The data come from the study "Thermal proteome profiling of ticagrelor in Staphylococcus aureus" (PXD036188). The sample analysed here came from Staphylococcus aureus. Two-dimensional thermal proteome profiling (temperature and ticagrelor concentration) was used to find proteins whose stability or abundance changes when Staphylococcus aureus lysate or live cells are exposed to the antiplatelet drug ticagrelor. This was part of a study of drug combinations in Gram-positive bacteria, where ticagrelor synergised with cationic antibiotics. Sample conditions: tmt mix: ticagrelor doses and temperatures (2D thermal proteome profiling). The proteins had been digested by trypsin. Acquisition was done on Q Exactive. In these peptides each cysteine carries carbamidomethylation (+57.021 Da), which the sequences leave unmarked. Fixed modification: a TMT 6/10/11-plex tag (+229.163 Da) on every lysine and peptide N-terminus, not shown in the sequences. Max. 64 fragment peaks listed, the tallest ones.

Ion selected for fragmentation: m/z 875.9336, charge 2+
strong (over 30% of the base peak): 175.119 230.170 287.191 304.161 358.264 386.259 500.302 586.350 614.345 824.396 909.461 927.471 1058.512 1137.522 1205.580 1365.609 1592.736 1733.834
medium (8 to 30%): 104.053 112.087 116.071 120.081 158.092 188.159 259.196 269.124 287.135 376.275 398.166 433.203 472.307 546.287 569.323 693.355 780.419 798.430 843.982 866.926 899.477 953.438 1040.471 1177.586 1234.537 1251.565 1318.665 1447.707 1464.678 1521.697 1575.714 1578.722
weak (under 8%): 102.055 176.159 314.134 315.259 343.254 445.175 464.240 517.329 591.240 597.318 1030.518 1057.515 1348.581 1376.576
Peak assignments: y1 +R = 175.12; y2 +E = 304.16; y3 +E = 433.20; y4 +L = 546.29; y5 +F = 693.36; y6 +M = 824.40; y7 +E = 953.44; y8 +S = 1040.47; y9 +P = 1137.52; y10 +N = 1251.57; y11 +N = 1365.61; y12 +V = 1464.68; b1 +G = 287.19; b2 +V = 386.26; b3 +N = 500.30; b4 +N = 614.35; b6 +PS = 798.43; b7 +E = 927.47; b8 +M = 1058.51; b9 +F = 1205.58; b10 +L = 1318.67; b11 +E = 1447.71; y1-NH3 = 158.09; y2-NH3 = 287.14; y10-NH3 = 1234.54; y11-NH3 = 1348.58; b4-NH3 = 597.32; b6-H2O = 780.42; b7-H2O = 909.46; a1 = 259.20; a2 = 358.26; a3 = 472.31; a4 = 586.35; a7 = 899.48; a8 = 1030.52; a9 = 1177.59; precursor-H2O++ = 866.93; int. PSE = 314.13; int. PSEM = 445.18; imm E = 102.06; imm M = 104.05; imm R-NH3 = 112.09; imm F = 120.08; cleaved tag = 230.17
Putative peptide: GVNNPSEMFLEER
Estimated confidence: 99%
Modified residues: only the fixed ones; Chemical formula: C72[13C]4H120N19[15N]O25S; Backbone bonds with an ion: 12 of 12; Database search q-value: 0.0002; Precursor neutral mass: 1749.853 Da; Order not shown by the fragments: none